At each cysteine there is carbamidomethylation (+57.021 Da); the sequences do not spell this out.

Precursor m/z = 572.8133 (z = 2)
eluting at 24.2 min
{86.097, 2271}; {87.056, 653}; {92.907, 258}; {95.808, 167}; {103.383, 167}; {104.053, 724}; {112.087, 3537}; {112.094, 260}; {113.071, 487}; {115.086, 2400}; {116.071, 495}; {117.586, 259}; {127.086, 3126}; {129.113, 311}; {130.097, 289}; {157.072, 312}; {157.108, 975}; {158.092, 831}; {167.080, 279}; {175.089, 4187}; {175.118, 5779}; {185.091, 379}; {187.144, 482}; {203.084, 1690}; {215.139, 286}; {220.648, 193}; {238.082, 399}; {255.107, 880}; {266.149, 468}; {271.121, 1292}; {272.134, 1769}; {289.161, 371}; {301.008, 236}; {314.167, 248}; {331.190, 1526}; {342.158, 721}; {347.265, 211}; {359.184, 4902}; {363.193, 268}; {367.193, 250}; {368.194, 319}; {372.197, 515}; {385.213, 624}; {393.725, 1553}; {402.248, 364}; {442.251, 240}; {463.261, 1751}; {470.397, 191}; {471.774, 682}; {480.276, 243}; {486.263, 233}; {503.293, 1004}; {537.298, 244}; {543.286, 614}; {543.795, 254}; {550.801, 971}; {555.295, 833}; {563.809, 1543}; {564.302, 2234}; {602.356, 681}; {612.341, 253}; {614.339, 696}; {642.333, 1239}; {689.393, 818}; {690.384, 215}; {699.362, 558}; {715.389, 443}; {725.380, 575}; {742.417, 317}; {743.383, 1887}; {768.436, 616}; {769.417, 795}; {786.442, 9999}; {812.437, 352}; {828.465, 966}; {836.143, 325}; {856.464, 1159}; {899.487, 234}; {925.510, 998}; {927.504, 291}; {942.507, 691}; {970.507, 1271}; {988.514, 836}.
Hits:
1. AMRPSVTLNR - high
Modified residues: none
Molecular formula: C47H85N17O14S
Calculated mass: 1143.6183 Da
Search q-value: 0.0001
Protein: Isocitrate dehydrogenase [NADP] (idh, A0A0K2G8E9)
Protein positions: 727-736
Measured neutral mass: 1143.612 Da
Marked peaks: {"175.12": "y1", "289.16": "y2", "402.25": "y3", "503.29": "y4", "602.36": "y5", "689.39": "y6", "786.44": "y7", "393.73": "y7^2", "471.77": "y8^2", "537.30": "y9^2", "203.08": "b2", "359.18": "b3", "642.33": "b6", "743.38": "b7", "372.20": "b7^2", "856.46": "b8", "970.51": "b9", "157.11": "y1-H2O", "158.09": "y1-NH3", "272.13": "y2-NH3", "385.21": "y3-NH3", "486.26": "y4-NH3", "768.44": "y7-H2O", "769.42": "y7-NH3", "925.51": "y8-NH3", "463.26": "y8-NH3^2", "342.16": "b3-NH3", "725.38": "b7-H2O", "363.19": "b7-H2O^2", "175.09": "a2", "331.19": "a3", "614.34": "a6", "715.39": "a7", "942.51": "a9", "563.81": "p-H2O^2", "564.30": "p-NH3^2", "167.08": "int. PS-H2O", "185.09": "int. PS", "187.14": "int. TL-CO", "215.14": "int. TL", "86.10": "L/I immonium", "87.06": "N immonium", "104.05": "M immonium", "112.09": "R-NH3 immonium", "129.11": "R immonium"}

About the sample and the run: Organism: Nitrospira moscoviensis. Sample details: run type: fraction series; strain: M-1; genome: NZ_CP011801.1; material: cells; medium: NOB mineral salts medium with nitrite; setting: membrane bioreactor, steady state; extract: soluble protein fraction, high pH reversed-phase fractionated; fraction: high pH fraction 7. The peptides come from proteins digested with trypsin. Instrument for these spectra: Q Exactive.